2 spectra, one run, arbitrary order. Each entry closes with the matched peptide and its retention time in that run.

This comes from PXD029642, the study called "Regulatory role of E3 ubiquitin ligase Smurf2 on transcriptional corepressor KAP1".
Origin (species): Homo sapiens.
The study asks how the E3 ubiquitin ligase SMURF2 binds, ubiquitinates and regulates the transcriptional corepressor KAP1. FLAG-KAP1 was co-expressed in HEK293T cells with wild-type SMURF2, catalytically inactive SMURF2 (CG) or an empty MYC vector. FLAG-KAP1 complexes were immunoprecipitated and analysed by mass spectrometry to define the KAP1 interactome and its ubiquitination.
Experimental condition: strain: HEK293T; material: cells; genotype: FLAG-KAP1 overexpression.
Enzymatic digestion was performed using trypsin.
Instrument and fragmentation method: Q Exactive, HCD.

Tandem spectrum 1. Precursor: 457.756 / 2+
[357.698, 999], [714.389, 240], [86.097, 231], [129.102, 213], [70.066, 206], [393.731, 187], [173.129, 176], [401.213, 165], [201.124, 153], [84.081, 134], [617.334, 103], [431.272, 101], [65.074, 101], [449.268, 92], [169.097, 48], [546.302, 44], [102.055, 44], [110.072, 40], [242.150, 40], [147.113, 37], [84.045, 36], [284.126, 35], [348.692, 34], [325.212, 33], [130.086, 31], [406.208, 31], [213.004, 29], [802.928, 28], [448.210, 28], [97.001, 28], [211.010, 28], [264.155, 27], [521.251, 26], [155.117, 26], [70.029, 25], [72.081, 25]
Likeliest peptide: LSPAN(+0.98)QRK - very high, 98%
Fragment assignments: y1+ = 147.11 | y3+ = 431.27 | y4+ = 546.30 | y5+ = 617.33 | y6+ = 714.39 | y6++ = 357.70 | y7++ = 401.21 | b2+ = 201.12 | y1-H2O+ = 129.10 | y1-NH3+ = 130.09 | a2+ = 173.13 | int PA = 169.10 | int PAN(+0.98) = 284.13 | P immonium = 70.07 | Q-NH3 immonium = 84.05 | K-NH3 immonium = 84.08 | L/I immonium = 86.10
RT (min): 11.8

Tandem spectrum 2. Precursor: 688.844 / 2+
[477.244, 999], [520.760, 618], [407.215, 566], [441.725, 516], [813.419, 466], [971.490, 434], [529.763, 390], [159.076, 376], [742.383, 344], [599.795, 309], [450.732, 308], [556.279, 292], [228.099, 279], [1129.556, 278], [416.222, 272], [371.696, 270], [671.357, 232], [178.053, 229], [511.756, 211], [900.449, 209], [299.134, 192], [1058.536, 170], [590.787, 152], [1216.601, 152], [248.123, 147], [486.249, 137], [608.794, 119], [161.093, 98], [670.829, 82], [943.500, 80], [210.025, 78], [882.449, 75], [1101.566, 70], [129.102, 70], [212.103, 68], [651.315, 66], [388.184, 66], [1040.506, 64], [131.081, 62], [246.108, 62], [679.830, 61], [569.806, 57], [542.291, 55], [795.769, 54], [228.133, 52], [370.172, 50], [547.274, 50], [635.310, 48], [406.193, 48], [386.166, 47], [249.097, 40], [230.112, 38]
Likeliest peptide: RSTAPSAAASASASAA - very high, 99%
Fragment assignments: y2+ = 161.09 | y3+ = 248.12 | y5+ = 406.19 | y8+ = 635.31 | b4+ = 416.22 | b7+ = 671.36 | b8+ = 742.38 | b8++ = 371.70 | b9+ = 813.42 | b9++ = 407.22 | b10+ = 900.45 | b10++ = 450.73 | b11+ = 971.49 | b11++ = 486.25 | b12+ = 1058.54 | b12++ = 529.76 | b13+ = 1129.56 | b14+ = 1216.60 | b14++ = 608.79 | y3-H2O+ = 230.11 | y5-H2O+ = 388.18 | b10-H2O+ = 882.45 | b10-H2O++ = 441.73 | b11-H2O++ = 477.24 | b12-H2O+ = 1040.51 | b12-H2O++ = 520.76 | b13-H2O++ = 556.28 | b14-H2O++ = 599.80 | a11+ = 943.50 | a13+ = 1101.57 | prec-H2O++ = 679.83 | int SA-CO = 131.08 | int SA = 159.08 | int SAS-H2O = 228.10 | int SAS = 246.11
RT (min): 23.0